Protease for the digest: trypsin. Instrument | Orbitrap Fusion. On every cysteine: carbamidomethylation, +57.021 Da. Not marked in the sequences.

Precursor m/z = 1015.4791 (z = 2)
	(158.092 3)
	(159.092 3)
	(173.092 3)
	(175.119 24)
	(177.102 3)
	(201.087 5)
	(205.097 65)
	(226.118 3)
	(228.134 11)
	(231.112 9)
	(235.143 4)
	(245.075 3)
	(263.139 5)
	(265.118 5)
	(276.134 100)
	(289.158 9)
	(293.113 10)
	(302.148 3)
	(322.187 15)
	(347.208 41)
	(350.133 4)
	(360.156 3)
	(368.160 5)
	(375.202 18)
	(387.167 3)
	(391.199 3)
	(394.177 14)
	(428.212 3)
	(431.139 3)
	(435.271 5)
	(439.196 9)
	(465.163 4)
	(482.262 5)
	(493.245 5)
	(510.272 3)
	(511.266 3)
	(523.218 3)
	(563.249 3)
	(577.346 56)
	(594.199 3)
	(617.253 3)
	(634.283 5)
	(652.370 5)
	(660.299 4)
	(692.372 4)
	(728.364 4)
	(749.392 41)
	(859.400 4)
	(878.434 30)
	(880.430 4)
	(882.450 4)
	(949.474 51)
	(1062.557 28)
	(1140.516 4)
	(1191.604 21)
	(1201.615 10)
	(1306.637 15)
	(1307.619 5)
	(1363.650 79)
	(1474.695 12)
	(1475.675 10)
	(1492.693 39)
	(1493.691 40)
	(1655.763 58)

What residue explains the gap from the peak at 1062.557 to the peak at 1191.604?
That is a gap of 129.047, so it matches glutamate (E) (residue mass 129.043).

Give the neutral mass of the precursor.
2028.944 Da; that is (m/z − 1.00728) times 2.

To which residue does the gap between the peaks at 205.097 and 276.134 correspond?
A residue mass of 71.037, that of alanine (A), matches the observed gap of 71.037.

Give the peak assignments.
m/z 158.09: y1-NH3
m/z 173.09: int AE-CO
m/z 175.12: y1
m/z 177.10: a2
m/z 201.09: int AE
m/z 205.10: b2
m/z 228.13: int GAV
m/z 235.14: int VY-CO
m/z 245.08: int DE
m/z 263.14: int VY
m/z 265.12: int YE-CO
m/z 276.13: b3
m/z 293.11: int YE
m/z 322.19: y2
m/z 347.21: a4
m/z 350.13: int YEG
m/z 375.20: b4
m/z 391.20: int GAVY
m/z 431.14: int EGDE
m/z 435.27: y3
m/z 465.16: int YEGD
m/z 577.35: y5
m/z 692.37: y6
m/z 749.39: y7
m/z 878.43: y8
m/z 949.47: y9
m/z 1062.56: y10
m/z 1191.60: y11
m/z 1306.64: y12
m/z 1363.65: y13
m/z 1475.68: y14-NH3
m/z 1492.69: y14
m/z 1493.69: y14 iso1
m/z 1655.76: y15

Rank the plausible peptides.
FGAVYEGDELAEGDAALFR
How sure: confident

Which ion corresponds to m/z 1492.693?
The ion at m/z 1492.693 is y14, corresponding to the last 14 residues (EGDELAEGDAALFR), charge 1+.